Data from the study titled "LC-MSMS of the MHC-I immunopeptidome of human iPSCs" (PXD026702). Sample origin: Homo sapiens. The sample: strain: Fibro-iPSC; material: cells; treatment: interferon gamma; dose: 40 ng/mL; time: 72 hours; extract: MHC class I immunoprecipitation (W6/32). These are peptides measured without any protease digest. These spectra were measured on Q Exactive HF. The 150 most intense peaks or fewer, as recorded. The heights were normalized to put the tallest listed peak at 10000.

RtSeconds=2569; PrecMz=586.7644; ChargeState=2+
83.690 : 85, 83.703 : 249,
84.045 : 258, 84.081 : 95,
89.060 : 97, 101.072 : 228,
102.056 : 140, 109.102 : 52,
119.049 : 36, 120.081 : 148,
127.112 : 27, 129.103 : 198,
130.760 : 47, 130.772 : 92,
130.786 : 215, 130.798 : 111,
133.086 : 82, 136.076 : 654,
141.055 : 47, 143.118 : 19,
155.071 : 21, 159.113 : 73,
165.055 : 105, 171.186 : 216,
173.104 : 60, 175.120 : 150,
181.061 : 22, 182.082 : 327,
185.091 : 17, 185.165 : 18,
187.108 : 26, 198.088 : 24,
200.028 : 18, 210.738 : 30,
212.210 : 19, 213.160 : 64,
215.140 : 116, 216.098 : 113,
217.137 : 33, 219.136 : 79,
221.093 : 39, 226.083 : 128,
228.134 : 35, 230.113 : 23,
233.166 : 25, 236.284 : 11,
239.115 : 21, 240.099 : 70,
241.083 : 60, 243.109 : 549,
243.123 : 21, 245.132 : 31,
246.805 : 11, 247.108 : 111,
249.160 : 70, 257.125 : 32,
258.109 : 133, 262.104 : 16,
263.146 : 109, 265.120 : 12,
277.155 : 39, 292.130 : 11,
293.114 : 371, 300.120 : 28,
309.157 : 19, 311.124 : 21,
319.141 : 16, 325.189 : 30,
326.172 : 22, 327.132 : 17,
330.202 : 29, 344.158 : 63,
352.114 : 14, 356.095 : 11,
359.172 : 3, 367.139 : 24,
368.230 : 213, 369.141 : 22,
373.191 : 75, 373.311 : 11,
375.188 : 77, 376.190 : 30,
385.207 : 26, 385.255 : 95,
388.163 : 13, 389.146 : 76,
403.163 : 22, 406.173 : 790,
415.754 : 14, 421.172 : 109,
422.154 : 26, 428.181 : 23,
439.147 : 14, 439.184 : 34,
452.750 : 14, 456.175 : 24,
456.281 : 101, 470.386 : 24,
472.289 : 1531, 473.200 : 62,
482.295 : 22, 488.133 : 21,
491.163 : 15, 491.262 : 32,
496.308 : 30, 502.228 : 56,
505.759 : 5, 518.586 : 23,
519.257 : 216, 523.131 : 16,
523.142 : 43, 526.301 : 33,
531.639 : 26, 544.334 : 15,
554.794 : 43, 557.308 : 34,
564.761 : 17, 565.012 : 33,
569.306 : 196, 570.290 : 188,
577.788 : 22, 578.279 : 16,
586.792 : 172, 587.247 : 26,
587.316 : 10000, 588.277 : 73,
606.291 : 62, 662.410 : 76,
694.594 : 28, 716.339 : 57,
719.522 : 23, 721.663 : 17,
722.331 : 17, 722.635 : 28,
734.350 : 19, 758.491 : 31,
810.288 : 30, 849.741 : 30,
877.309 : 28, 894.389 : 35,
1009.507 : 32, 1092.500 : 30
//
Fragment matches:
immonium E-H2O: 84.045
immonium Q: 101.072
immonium E: 102.056
immonium Y: 136.076
y1: 182.082
b2-NH3: 226.083
b2: 243.109
y2-H2O: 293.114
y2: 311.124
int. SQQ: 344.158
b3-H2O: 388.163
b3-NH3: 389.146
b3: 406.173
y3-H2O: 421.172
y3-NH3: 422.154
y3: 439.184
int. SQQE: 473.200
a4: 491.262
b4-NH3: 502.228
b4: 519.257
b5: 606.291
b6-H2O: 716.339
b6: 734.350
What it could be:
* NQYISQQEY (confident)
Mods: none
Precursor error: -0.3 ppm
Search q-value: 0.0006
Protein match: Muskelin (MKLN1, Q9UL63)
Residues: 239-247
Organism: Homo sapiens
Stretches of unproven order: N1-Q2